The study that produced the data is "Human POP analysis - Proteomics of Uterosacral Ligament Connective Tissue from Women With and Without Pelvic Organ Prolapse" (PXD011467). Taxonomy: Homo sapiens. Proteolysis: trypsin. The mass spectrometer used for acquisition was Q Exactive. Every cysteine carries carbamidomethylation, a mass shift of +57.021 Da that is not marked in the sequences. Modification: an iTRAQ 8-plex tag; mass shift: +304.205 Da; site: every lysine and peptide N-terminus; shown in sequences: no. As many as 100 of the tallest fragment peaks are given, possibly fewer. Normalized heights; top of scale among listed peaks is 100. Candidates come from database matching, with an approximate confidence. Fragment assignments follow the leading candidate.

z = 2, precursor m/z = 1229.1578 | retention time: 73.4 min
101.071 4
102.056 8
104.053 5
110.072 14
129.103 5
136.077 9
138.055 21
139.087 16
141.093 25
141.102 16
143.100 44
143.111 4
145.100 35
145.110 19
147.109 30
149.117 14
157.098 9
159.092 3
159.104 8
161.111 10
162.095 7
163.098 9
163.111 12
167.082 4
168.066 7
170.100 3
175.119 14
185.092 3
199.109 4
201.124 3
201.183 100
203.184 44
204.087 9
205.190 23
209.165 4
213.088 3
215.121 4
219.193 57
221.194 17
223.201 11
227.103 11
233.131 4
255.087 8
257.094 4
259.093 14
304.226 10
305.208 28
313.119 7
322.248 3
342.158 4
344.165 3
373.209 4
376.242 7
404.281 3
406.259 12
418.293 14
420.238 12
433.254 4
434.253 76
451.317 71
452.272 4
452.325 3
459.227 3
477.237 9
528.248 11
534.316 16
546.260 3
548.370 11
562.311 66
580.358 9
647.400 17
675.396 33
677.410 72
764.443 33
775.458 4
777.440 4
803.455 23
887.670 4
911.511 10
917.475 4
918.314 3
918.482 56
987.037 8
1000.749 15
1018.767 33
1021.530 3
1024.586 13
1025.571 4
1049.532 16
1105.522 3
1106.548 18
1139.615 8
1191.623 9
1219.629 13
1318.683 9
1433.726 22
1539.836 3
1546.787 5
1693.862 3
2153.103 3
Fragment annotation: 101.071: Q immonium, 102.056: E immonium, 104.053: M immonium, 406.259: a1, 434.253: b1, 451.317: y1, 534.316: a2, 562.311: b2, 580.358: y2, 647.400: a3, 675.396: b3, 677.410: y3, 764.443: y4, 775.458: a4, 803.455: b4, 911.511: y5, 918.482: b5, 1021.530: a6, 1024.586: y6, 1049.532: b6, 1106.548: b7, 1139.615: y7, 1191.623: a8, 1219.629: b8, 1318.683: b9, 1433.726: b10, 1539.836: y11, 1546.787: b11, 1693.862: b12
Plausible peptides:
1) EQLQDMGLVDLFSPEK (confident, 99%)
Monoisotopic mass: 2456.3082 Da | Precursor error: -2.9 ppm | Backbone bonds with an ion: 15 of 15 | Protein match: Antithrombin-III (SERPINC1, P01008) | Precursor neutral mass: 2456.301 Da | Residues whose order the peaks leave open: none